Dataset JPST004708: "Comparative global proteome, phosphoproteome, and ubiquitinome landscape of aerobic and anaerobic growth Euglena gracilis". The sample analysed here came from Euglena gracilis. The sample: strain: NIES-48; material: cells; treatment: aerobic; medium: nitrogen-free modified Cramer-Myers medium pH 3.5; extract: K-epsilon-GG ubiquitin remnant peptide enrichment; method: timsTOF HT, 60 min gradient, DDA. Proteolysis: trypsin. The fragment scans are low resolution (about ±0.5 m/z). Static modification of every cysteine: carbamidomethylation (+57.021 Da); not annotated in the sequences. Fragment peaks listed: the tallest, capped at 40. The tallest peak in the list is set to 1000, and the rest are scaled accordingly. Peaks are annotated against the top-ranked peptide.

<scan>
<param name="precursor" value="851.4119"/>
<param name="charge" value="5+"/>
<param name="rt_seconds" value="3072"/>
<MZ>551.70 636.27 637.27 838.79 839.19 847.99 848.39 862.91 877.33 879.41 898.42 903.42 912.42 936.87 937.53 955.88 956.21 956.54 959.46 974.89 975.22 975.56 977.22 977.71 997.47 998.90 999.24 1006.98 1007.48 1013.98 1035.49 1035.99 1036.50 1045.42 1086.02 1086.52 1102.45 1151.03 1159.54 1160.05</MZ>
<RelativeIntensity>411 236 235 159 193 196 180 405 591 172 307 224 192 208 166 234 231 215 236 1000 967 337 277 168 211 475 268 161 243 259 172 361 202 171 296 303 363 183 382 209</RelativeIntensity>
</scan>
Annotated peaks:
- y20++, 1159.54
- y18++, 1035.99
- y19++, 1086.52
- b11++, 636.27
- precursor-H2O^5, 847.99
- y23+++, 879.41
- y17++, 1006.98
Top hit: TTM[Oxidation]AALYTHHQYIAGFIM[Oxidation]TGAFAHGAIFFIRDFDEEK
Probability correct: 0.90
Mods: oxidation on M3 and oxidation on M18 | Formula: C196H282N48O55S2 | Share of listed intensity explained: 15% | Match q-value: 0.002 | From protein: Photosystem I P700 chlorophyll a apoprotein A2 (psaB, P19431) | Measured neutral mass: 4252.023 Da | Residues the ladder does not order: T1-Q11, Y12-A14, G15-I17, A21-K37